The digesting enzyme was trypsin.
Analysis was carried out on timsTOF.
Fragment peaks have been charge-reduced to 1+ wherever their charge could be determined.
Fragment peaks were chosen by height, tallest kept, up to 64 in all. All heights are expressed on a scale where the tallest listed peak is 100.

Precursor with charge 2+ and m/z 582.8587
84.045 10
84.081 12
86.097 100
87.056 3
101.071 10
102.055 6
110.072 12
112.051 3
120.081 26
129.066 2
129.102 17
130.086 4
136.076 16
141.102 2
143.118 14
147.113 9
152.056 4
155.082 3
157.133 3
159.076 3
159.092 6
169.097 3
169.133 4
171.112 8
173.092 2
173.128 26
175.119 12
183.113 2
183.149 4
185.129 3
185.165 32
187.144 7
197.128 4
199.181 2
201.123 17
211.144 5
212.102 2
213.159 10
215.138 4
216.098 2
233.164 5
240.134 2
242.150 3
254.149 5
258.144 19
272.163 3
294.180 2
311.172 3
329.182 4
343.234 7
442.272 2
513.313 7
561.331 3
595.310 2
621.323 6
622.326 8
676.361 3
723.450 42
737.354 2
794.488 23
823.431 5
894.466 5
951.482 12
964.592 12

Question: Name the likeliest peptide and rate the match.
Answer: SLGIAPLPLQR, probability 0.99

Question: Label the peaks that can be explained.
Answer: 175.119: y1; 513.313: y4; 723.450: y6; 794.488: y7; 964.592: y9; 201.123: b2; 258.144: b3; 183.113: b2-H2O; 240.134: b3-H2O; 173.128: a2; 141.102: int(AP-CO); 143.118: int(LG-CO); 157.133: int(IA-CO); 169.097: int(AP); 171.112: int(LG); 183.149: int(PL-CO); 185.129: int(IA); 211.144: int(PL); 242.150: int(LQ); 84.045: immonium Q-NH3; 86.097: immonium L/I; 101.071: immonium Q